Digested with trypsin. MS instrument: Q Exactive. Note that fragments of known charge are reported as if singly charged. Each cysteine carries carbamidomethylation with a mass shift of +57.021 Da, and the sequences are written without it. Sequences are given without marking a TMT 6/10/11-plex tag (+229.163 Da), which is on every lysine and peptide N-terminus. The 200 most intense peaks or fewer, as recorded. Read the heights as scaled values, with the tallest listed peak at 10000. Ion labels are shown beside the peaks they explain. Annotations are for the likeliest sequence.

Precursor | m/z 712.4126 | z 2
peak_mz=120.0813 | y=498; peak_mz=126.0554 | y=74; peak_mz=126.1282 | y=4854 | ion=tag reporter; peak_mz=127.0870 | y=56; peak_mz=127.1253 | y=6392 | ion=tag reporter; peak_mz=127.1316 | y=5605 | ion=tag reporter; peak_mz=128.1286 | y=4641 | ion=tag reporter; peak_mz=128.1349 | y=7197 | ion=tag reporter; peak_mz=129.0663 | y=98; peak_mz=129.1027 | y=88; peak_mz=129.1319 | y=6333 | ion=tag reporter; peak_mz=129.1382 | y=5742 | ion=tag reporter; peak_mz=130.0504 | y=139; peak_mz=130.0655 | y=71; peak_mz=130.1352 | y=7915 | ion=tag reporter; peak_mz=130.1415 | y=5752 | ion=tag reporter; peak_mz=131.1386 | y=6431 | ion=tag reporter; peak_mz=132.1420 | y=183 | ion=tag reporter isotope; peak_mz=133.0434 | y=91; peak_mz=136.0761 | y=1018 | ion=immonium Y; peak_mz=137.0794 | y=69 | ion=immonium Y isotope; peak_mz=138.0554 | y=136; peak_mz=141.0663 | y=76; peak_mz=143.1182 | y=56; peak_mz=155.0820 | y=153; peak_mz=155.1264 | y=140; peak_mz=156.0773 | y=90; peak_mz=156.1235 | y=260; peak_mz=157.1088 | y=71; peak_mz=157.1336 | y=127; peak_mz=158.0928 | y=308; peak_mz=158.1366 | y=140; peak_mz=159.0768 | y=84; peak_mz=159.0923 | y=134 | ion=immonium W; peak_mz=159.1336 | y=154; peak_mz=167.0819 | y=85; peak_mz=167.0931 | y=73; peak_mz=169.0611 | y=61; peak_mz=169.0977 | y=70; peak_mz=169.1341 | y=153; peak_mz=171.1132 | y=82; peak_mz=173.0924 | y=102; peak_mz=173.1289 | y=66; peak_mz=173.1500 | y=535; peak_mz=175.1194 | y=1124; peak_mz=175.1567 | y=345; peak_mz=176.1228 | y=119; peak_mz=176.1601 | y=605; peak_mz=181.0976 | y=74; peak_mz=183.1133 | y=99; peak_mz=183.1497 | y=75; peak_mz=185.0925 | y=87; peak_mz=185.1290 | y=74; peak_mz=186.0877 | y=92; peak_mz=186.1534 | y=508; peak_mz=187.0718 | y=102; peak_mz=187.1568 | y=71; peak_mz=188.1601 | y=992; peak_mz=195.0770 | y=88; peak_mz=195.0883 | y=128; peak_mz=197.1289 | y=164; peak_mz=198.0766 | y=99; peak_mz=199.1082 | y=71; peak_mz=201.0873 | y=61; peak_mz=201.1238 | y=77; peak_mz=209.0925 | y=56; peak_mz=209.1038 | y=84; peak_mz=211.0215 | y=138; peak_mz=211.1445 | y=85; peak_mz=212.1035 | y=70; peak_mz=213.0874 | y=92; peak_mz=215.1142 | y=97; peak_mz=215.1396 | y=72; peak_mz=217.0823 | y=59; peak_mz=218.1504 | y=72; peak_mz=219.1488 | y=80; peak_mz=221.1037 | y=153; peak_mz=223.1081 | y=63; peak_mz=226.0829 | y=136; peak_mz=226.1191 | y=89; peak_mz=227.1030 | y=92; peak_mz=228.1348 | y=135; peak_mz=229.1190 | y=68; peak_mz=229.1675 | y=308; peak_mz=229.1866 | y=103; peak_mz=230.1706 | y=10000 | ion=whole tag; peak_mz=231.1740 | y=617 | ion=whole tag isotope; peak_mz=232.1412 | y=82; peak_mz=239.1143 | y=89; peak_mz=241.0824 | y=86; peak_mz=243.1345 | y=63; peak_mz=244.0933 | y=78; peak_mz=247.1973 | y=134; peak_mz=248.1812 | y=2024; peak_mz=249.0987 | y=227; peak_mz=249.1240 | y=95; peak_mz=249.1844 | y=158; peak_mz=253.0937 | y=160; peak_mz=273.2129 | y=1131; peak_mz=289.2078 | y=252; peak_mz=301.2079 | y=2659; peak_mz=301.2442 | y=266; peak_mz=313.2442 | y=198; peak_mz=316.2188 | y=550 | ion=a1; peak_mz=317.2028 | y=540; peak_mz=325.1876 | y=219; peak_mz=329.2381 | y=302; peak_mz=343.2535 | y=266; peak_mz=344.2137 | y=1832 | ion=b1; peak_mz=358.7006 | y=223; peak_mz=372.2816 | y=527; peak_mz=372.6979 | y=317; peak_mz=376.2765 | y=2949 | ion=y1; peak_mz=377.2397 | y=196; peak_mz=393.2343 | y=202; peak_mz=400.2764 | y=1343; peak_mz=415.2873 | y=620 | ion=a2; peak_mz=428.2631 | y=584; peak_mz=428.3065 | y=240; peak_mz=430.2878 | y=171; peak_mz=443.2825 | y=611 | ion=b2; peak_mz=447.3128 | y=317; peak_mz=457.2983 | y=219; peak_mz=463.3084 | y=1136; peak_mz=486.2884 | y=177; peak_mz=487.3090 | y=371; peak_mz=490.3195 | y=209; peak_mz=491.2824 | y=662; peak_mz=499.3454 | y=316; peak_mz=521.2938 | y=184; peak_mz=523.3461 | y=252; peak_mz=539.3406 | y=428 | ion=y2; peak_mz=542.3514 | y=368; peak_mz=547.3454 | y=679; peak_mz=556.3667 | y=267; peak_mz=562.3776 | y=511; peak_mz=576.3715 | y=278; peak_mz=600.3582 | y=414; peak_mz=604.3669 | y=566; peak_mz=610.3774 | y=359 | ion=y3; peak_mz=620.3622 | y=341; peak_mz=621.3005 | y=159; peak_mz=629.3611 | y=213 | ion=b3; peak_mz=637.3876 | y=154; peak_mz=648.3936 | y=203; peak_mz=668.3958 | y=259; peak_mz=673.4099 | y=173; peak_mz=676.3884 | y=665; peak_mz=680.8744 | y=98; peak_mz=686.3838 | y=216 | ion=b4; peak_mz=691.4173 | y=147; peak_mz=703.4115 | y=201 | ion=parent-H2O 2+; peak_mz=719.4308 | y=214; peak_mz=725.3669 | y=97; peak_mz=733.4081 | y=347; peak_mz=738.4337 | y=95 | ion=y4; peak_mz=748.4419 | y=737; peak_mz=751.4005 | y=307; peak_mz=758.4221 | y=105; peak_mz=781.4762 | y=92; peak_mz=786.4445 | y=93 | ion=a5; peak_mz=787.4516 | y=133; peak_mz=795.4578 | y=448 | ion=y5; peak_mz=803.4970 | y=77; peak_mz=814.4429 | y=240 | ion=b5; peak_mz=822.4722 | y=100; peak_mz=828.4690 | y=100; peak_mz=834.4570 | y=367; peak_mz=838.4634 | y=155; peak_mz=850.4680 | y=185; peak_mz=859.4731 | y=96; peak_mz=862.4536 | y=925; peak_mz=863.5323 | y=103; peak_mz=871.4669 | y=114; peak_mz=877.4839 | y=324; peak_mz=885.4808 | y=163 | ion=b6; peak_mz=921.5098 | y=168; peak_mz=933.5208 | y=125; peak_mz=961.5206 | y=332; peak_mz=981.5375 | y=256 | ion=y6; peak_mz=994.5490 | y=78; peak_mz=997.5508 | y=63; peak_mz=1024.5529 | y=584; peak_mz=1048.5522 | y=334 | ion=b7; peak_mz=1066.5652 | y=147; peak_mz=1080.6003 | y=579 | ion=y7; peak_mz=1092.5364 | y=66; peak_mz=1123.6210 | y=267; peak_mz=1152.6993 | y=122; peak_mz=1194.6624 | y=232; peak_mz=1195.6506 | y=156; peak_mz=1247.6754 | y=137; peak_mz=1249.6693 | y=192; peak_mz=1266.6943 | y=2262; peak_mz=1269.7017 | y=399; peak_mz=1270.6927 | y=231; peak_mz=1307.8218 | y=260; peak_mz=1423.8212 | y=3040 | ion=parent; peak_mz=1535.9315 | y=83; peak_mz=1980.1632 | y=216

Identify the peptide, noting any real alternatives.
NVWGQAYK (confidence 0.90)

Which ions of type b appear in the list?
b1, b2, b3, b4, b5, b6 and b7.

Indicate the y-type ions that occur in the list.
y1, y2, y3, y4, y5, y6 and y7.